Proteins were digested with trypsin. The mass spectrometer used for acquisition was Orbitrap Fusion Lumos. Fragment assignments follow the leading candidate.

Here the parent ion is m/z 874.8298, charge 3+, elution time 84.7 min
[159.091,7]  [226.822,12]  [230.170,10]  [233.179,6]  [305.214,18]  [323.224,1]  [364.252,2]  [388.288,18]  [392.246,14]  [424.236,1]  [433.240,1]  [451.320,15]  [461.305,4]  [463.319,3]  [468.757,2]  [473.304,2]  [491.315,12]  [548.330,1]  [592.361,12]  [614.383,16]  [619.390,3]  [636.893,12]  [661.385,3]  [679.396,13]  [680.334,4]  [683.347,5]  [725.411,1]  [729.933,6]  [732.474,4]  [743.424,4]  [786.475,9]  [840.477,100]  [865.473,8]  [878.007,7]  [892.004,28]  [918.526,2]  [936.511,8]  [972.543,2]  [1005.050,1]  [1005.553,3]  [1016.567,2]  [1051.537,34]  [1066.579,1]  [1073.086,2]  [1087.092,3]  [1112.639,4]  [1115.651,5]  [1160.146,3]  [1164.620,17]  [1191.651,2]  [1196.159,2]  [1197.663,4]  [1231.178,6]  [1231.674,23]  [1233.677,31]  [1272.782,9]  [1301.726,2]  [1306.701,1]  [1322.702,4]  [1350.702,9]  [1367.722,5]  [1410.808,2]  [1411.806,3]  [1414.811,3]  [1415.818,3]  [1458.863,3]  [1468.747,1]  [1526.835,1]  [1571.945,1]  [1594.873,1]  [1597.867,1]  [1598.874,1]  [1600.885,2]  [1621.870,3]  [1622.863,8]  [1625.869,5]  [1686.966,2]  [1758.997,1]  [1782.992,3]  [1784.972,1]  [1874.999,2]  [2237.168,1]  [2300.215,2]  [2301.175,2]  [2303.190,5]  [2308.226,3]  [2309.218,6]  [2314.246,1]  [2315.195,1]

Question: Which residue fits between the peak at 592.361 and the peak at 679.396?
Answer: The residue mass of serine (S) is 87.032, which matches the gap of 87.035.

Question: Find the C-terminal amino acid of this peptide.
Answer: The residue is lysine (K).

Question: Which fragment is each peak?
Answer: 451.320 y1, 614.383 y2, 743.424 y3, 840.477 y4, 1272.782 y5, 636.893 y5++, 1458.863 y6, 729.933 y6++, 1571.945 y7, 786.475 y7++, 1686.966 y8, 972.543 y10++, 1066.579 y12++, 392.246 b1, 491.315 b2, 592.361 b3, 679.396 b4, 865.473 b5, 936.511 b6, 1051.537 b7, 1164.620 b8, 1350.702 b9, 1782.992 b10, 892.004 b10++, 1005.050 b12++, 725.411 y3-H2O, 473.304 b2-H2O, 661.385 b4-H2O, 364.252 a1, 463.319 a2, 1322.702 a9, 619.390 int(WK(+304.21)), 732.474 int(LWK(+304.21)), 159.091 imm. W, 305.214 whole tag

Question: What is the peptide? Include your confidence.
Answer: (+304.21)-SVTSWADLWK(+304.21)PEYK(+304.21)
Estimated confidence: high, 99%

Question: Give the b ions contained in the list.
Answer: b1, b2, b3, b4, b5, b6, b7, b8, b9, b10 and b12.